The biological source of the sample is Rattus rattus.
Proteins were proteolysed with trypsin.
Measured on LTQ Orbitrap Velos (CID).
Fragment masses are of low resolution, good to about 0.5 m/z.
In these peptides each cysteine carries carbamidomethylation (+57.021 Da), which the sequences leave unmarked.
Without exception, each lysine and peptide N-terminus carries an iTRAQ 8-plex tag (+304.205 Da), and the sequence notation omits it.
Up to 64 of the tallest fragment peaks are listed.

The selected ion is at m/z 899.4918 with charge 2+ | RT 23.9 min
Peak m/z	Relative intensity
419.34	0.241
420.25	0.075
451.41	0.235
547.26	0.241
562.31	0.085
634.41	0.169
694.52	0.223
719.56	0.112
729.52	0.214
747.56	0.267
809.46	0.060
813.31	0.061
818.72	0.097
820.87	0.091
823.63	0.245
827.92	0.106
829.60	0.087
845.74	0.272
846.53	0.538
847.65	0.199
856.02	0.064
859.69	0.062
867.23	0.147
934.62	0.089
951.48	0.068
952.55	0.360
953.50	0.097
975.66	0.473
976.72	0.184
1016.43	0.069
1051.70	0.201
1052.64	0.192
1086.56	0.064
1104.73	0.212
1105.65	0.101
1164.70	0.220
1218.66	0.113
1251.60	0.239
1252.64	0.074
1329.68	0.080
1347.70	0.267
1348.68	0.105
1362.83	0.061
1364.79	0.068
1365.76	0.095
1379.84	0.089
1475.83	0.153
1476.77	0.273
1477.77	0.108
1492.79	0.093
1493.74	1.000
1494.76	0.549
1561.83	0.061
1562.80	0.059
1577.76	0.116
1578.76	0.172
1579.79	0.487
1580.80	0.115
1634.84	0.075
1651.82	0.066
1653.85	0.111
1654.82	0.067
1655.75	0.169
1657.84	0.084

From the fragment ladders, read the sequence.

Precursor at m/z 899.4918 and 2+, hence neutral mass 1796.969 Da.

y fragments, read from the C-terminus, starting with one water and one proton (19.018):
y1 451.41: +432.39 = K(+304.21)
y3 694.52: +243.11 = tentatively D + Q, or E + N, or G + W, or R + S, order unknown
y4 823.63: +129.11 = E
y5 952.55: +128.92 = E
y6 1051.70: +99.15 = V
y7 1164.70: +113.00 = L/I
y9 1379.84: +215.14 = tentatively N + T, or Q + S, order unknown
Mass difference, last y ion to MH+: 418.14 = N with the terminal +304.21

The b ladder begins at 1.007 (a proton) and is read from the N-terminus:
b1 419.34: +418.33 = N with the terminal +304.21
b2 547.26: +127.92 = Q
b3 634.41: +87.15 = S
b4 747.56: +113.15 = L/I
b5 846.53: +98.97 = V
b6 975.66: +129.13 = E
b7 1104.73: +129.07 = E
b8 1218.66: +113.93 = N
b9 1347.70: +129.04 = E
Whole peptide (MH+, less water) minus the last b ion: 432.27 = K(+304.21)

Matched peptide: NQSLVEENEK. Calculated mass: 1796.973 Da. Telling L from I takes more than these masses.

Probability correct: 99%
Peak assignments:
846.53,b5
975.66,b6
952.55,y5
747.56,b4
1347.70,b9
823.63,y4
419.34,b1
547.26,b2
451.41,y1
694.52,y3
1164.70,y7
729.52,b4-H2O
1104.73,b7
1051.70,y6
847.65,b5 iso1
976.72,b6 iso1
634.41,b3
1218.66,b8
719.56,a4
1348.68,b9 iso1
1105.65,b7 iso1
953.50,y5 iso1
934.62,y5-H2O
1379.84,y9
829.60,b5-NH3
1329.68,b9-H2O
420.25,b1 iso1
1086.56,b7-H2O
1362.83,y9-NH3